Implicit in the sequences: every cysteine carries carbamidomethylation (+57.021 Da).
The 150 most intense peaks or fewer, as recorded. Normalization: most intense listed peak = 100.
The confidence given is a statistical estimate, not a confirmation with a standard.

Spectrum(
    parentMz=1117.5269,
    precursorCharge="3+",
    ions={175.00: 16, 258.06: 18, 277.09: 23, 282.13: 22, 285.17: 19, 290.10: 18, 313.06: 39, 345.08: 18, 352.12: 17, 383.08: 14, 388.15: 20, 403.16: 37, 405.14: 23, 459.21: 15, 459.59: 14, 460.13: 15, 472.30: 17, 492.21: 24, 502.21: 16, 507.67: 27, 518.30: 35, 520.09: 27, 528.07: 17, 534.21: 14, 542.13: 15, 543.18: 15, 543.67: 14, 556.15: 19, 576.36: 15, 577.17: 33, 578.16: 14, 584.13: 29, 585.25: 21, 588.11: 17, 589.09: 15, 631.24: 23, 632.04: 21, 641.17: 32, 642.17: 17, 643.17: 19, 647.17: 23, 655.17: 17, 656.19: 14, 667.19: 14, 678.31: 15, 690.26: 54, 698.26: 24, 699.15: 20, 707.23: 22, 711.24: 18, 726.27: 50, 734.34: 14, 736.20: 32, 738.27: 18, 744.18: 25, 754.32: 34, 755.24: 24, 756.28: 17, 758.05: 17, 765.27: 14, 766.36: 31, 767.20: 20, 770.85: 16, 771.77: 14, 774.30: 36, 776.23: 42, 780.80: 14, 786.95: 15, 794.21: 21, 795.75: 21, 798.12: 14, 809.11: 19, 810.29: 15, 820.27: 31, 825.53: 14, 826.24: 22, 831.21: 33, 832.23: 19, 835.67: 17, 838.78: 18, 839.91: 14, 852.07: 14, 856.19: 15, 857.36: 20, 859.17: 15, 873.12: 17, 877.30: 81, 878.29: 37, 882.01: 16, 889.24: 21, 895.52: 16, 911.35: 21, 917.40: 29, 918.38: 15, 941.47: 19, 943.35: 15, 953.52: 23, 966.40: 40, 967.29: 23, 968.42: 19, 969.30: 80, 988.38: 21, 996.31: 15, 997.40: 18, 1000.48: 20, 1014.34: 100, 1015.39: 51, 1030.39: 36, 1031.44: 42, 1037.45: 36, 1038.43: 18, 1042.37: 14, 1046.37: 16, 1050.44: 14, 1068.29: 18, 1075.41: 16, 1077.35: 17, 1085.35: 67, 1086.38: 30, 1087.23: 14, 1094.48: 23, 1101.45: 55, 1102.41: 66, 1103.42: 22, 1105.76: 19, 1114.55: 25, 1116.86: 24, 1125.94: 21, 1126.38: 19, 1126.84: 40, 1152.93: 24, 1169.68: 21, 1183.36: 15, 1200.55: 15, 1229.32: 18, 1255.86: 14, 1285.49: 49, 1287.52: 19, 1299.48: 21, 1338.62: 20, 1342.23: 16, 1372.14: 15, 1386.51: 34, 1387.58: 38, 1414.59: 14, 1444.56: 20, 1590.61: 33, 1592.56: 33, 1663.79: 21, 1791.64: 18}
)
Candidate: GM(+15.99)LEHGIYLAPSQFEAGFTSLAHTEEDIDR
Assignment confidence: 99%
Modifications: oxidation on M2 | Calculated monoisotopic mass: 3349.5561 Da | Precursor mass error: +0.8 ppm | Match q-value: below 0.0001 | Protein's organism: Trichodesmium erythraeum | Observed mass: 3349.559 Da | Order not shown by the fragments: G1-H5, P11-Q13, G17-F18, T19-L21, I28-D29
Annotation:
175.00: y(1)
290.10: y(2) or a(3)
403.16: y(3)
459.21: b(8)^2
507.67: y(8)^2
518.30: y(4)
556.15: a(5)
584.13: b(5)
641.17: b(6)
642.17: b(6)+i
643.17: b(12)^2 or y(11)^2
647.17: y(5)
707.23: b(13)^2
736.20: b(7)-H2O
754.32: b(7)
774.30: y(21)^3
776.23: y(6)
780.80: b(14)^2
831.21: y(15)^2
877.30: y(7)
878.29: y(7)+i
917.40: b(8)
918.38: b(8)+i
969.30: y(17)^2
996.31: y(8)-H2O
1014.34: y(8)
1015.39: y(8)+i
1030.39: b(9)
1077.35: y(19)^2 or b(20)^2
1085.35: y(9)
1086.38: y(9)+i
1101.45: b(10)
1125.94: y(20)^2
1285.49: y(11) or b(12)
1299.48: y(23)^2
1386.51: y(12)
1590.61: y(14)

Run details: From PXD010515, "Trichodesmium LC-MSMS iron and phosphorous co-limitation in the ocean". Sample organism: Trichodesmium erythraeum IMS101. Conditions of this sample: strain: IMS101. Proteins were proteolysed with trypsin. Tandem mass spectra were obtained on Orbitrap Fusion. Fragment m/z values are accurate only to about 0.5.